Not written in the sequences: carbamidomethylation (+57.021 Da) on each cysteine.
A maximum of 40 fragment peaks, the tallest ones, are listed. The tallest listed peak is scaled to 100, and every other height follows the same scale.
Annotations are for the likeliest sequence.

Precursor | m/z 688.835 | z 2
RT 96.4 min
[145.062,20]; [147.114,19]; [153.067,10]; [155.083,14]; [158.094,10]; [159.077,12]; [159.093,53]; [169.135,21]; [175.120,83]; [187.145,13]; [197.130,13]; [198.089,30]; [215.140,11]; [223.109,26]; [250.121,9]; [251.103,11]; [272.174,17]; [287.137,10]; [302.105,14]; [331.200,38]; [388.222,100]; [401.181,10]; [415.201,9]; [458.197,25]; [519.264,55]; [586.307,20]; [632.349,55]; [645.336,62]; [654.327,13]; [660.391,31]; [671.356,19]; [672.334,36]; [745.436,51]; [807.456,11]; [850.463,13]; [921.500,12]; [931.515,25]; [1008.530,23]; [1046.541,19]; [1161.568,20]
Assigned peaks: b2 (145.062); y1 (147.114); internal-GP (155.083); internal-SA (159.077); immonium W (159.093); b3-H2O (198.089); y3 (331.200); y4 (388.222); internal-DWL (415.201); y5 (519.264); y6 (632.349); y7 (745.436); y8 (931.515); y9 (1046.541); y10 (1161.568)
Assignment: GSADDWLLMGPSK
Confidence: almost certain, 99%
Mods: none
Share of listed intensity explained: 50%
Bonds covered: 10 of 12
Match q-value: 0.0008
Species: Bombyx mori
Order not fixed by the main ion series: G1-S2, P11-S12

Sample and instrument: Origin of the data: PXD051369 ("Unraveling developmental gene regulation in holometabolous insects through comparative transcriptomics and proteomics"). Biological source: Bombyx mori. The proteins were cleaved with trypsin. Mass spectrometer: Orbitrap Exploris 480. Fragmentation method: HCD.